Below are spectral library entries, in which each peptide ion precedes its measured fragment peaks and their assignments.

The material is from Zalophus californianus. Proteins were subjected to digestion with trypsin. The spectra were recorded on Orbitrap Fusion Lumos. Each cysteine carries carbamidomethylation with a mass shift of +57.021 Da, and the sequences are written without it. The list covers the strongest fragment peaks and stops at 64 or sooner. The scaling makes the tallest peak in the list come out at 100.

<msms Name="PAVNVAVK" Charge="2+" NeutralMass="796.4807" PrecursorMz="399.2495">
<m_z>86.097 88.040 102.055 110.072 120.081 129.066 129.103 130.087 136.076 141.103 143.118 147.113 158.093 169.098 171.114 175.120 185.166 186.125 197.129 214.120 228.172 239.115 240.136 246.157 246.183 248.654 251.152 257.157 268.167 285.158 313.189 317.220 339.205 356.193 356.232 359.243 365.184 367.199 382.211 384.227 410.243 412.223 416.289 427.269 438.239 453.283 455.264 464.253 481.280 483.293 496.299 507.295 513.303 524.322 530.333 535.291 546.269 552.318 554.333 597.349 629.401 683.409 700.438 726.389</m_z>
<rel_int>46 11 6 43 10 6 65 64 18 100 13 86 5 91 17 24 8 18 7 64 6 7 5 5 38 6 6 7 30 89 33 42 13 11 17 8 10 8 53 69 8 7 18 7 10 12 32 9 47 6 5 5 9 8 28 9 5 16 6 6 48 6 68 6</rel_int>
<ann>"" "" "" "" "" "" "y1-H2O" "y1-NH3" "" "a2" "internal AV-CO" "y1" "" "b2" "internal AV" "" "" "internal VN-CO" "" "internal VN" "y2-H2O" "" "" "" "y2" "" "" "y5-NH3^2" "b3" "internal AVN" "internal VNV" "y3" "" "" "" "" "b4-NH3" "" "b4" "internal AVNV" "" "" "y4" "" "" "a5" "" "b5-NH3" "b5" "" "" "" "y5-NH3" "a6" "y5" "b6-NH3" "" "b6" "" "" "y6" "y7-NH3" "y7" ""</ann>
</msms>
Probability correct: 0.99